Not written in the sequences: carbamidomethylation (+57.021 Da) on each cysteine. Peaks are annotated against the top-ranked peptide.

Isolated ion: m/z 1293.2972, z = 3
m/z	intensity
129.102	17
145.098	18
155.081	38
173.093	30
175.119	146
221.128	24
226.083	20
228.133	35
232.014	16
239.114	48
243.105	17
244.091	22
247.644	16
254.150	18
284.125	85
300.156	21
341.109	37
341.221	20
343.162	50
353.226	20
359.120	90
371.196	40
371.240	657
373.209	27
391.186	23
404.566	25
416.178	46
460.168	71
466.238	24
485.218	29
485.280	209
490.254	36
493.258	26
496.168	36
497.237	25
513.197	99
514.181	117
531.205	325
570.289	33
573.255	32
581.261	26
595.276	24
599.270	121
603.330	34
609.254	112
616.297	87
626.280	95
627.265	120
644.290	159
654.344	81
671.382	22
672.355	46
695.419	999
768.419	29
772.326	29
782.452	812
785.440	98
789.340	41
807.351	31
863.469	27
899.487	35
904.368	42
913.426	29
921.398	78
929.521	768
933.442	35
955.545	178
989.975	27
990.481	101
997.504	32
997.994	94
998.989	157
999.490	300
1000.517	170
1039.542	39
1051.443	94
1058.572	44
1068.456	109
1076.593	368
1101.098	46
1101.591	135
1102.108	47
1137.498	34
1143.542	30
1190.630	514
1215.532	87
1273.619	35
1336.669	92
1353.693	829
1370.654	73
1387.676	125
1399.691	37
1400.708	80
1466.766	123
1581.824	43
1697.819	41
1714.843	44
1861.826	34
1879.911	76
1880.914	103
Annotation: int AT-CO 145.098; int AT-H2O 155.081; int AT 173.093; y1 175.119; int EN-H2O 226.083; int LN 228.133; int EN 244.091; int END-H2O 341.109; int NDI 343.162; int END 359.120; y3 371.240; int ATEN 416.178; int TEND 460.168; y4 485.280; y6 695.419; y7 782.452; y8 929.521; y17-H2O^2 989.975; y17-NH3^2 990.481; y17^2 998.989; y17^2 13C 999.490; y9-H2O 1058.572; y9 1076.593; y10 1190.630; y11-NH3 1336.669; y11 1353.693; y12 1466.766
Interpretation: QSTTGHCVHMRGLPYRATENDIYNFFSPLNPVR, 90%
Explained intensity: 60%
Source protein: Heterogeneous nuclear ribonucleoprotein H (HNRNPH1, P31943)
Location: 284-316
Order not shown by the fragments: Q1-R16, A17-D21, P28-L29, P31-V32

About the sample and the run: The sample is from Homo sapiens. Fragmentation mode: HCD.